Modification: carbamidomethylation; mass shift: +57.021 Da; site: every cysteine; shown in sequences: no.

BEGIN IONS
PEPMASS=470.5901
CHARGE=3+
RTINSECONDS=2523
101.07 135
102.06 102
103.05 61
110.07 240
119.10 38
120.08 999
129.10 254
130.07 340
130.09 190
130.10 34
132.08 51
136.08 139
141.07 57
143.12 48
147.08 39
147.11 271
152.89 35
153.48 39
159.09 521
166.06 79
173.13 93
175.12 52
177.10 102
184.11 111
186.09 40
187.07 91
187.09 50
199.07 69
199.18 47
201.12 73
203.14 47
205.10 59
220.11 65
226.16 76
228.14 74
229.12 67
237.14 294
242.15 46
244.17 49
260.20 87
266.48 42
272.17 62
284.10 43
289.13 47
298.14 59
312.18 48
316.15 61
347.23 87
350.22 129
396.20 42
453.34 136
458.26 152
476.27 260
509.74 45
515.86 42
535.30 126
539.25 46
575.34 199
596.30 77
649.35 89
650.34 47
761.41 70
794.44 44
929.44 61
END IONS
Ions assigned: Imm-W at 159.09 | b_2 at 237.14 | y_1 at 147.11 | y_4 at 476.27 | y_1-H2O at 129.10 | Imm-H at 110.07 | y_5 at 575.34 | y_1-NH3 at 130.09 | y_4-H2O at 458.26 | b_3 at 350.22 | b_5 at 535.30 | Imm-E at 102.06 | b_6 at 649.35 | y_3 at 347.23 | y_2 at 260.20 | y_6 at 761.41 | int. VES at 316.15 | int. VES-H2O at 298.14
Likeliest peptide: VHINANWVESIK 99%
Molecular formula: C64H100N18O18 | Calculated monoisotopic mass: 1408.7463 Da | Mass error: +1.5 ppm | Share of listed intensity explained: 44% | Bond coverage: 9 of 11 | Observed mass: 1408.748 Da

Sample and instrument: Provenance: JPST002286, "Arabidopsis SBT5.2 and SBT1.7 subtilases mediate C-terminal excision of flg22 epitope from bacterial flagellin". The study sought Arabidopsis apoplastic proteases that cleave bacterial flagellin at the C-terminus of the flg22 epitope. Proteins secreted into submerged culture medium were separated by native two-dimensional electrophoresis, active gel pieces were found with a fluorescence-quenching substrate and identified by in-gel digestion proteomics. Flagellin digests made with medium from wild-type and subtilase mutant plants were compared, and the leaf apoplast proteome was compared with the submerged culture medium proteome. Sample details: organism: Arabidopsis thaliana; strain: Columbia; material: submerged culture medium; genotype: wild type; medium: B5 liquid medium with 1% sucrose; extract: Lys-C/trypsin digest. Enzyme: trypsin. Run on Q Exactive, fragmented with HCD.